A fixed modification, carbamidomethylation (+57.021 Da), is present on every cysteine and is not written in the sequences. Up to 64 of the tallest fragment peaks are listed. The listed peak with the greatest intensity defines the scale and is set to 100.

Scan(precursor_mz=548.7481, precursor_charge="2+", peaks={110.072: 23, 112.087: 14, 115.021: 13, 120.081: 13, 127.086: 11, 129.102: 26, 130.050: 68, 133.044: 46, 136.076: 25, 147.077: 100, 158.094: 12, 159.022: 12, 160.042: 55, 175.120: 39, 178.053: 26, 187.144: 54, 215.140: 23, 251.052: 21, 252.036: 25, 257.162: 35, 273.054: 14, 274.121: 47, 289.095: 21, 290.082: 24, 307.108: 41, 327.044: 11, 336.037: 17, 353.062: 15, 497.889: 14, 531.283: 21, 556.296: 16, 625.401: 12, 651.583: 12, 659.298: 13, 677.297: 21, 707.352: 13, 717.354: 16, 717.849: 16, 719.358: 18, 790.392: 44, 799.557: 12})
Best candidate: ITGHFYACQ - 99%
Modified residues: only the fixed ones; Elemental formula: C49H69N13O14S; Mass error: +0.8 ppm; Backbone bonds with an ion: 4 of 8; Precursor neutral mass: 1095.482 Da; Specificity: one end was not made by the enzyme
What each peak is: {"110.072": "Imm-H", "120.081": "Imm-F", "130.050": "y1-NH3", "133.044": "Imm-C(cam)", "136.076": "Imm-Y", "147.077": "y1", "187.144": "a2", "215.140": "b2", "289.095": "y2-H2O", "290.082": "y2-NH3", "307.108": "y2", "719.358": "b6", "790.392": "b7"}

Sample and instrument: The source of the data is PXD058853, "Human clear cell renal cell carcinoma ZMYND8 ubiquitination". The sample comes from Homo sapiens. Experimental condition: strain: HEK293T; material: cell lysate immunoprecipitate; genotype: overexpression of tagged ZMYND8, ubiquitin and SPOP. enzyme=trypsin. Which instrument? LTQ Orbitrap Elite. Note that fragments of known charge are reported as if singly charged.